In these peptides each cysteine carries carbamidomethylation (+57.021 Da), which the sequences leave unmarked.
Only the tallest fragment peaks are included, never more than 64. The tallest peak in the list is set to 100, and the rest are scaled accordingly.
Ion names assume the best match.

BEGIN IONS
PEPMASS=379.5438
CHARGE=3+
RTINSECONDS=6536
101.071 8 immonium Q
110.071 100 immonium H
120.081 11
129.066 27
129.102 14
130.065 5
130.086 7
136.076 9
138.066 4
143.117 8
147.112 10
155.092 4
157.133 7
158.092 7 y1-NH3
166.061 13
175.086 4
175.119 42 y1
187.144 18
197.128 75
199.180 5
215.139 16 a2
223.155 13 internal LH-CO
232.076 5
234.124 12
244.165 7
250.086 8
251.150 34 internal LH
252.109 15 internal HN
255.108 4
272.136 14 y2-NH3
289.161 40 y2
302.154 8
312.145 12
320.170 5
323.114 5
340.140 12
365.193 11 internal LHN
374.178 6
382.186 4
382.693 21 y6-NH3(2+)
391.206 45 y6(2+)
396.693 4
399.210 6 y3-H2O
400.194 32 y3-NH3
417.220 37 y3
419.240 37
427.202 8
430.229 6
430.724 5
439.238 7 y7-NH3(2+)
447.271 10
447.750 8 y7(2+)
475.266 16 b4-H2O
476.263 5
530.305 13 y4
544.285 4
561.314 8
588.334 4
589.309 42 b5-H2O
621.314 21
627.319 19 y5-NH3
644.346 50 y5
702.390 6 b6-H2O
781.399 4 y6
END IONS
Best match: EILHNLQNR
Chance of being right: 99%
Mods: none
Molecular formula: C48H81N17O15
Calculated monoisotopic mass: 1135.6098 Da
Precursor mass error: -0.2 ppm
Explained intensity: 59%
Bond coverage: 7 of 8
Protein match: Dynein axonemal heavy chain 17 (DNAH17, Q9UFH2)
Observed mass: 1135.610 Da

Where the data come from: Organism(s): Homo sapiens. Recorded for this sample: material: ejaculated spermatozoa. The digesting enzyme was trypsin. Fragmentation was carried out by HCD.